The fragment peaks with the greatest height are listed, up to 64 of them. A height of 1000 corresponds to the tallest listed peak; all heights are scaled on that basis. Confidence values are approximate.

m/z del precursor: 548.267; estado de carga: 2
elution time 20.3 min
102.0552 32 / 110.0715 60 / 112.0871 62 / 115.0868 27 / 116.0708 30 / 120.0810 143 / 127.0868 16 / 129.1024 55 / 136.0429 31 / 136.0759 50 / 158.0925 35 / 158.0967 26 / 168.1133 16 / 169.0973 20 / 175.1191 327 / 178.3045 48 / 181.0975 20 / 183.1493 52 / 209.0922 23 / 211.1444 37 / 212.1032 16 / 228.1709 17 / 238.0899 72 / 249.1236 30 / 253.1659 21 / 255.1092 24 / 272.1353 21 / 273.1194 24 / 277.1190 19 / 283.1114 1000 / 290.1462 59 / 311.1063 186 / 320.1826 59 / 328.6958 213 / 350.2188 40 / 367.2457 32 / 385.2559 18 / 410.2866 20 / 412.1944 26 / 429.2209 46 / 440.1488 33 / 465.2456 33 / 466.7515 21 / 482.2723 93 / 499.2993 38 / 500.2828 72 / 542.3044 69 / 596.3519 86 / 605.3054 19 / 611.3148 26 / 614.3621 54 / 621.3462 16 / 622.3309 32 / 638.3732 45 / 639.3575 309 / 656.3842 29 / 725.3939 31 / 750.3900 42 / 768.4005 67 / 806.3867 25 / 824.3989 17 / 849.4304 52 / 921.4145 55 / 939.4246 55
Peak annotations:
  175.1191 y1
  290.1462 y2
  656.3842 y5
  328.6958 y5²⁺
  466.7515 y7²⁺
  311.1063 b2
  440.1488 b3
  806.3867 b6
  921.4145 b7
  158.0925 y1-NH3
  272.1353 y2-H2O
  273.1194 y2-NH3
  429.2209 y3-NH3
  542.3044 y4-NH3
  638.3732 y5-H2O
  639.3575 y5-NH3
  320.1826 y5-NH3²⁺
  768.4005 y6-NH3
  136.0429 a1
  283.1114 a2
  183.1493 internal PL-CO
  211.1444 internal PL
  249.1236 internal FE-CO
  277.1190 internal FE
  367.2457 internal PLR
  482.2723 internal PLRD
  102.0552 immonium E
  112.0871 immonium R-NH3
  120.0810 immonium F
Plausible peptides:
* M(+31.99)FEPLRDR (prob. 0.90)
Formula: C46H74N14O15S
Monoisotopic mass: 1094.5179 Da
Backbone bonds with an ion: 5 of 7
Order not shown by the fragments: P4-R6

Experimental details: The sample under study is from Scylla paramamosain. The proteins were cleaved with trypsin. Fragmentation by HCD; spectra measured on Orbitrap Fusion Lumos.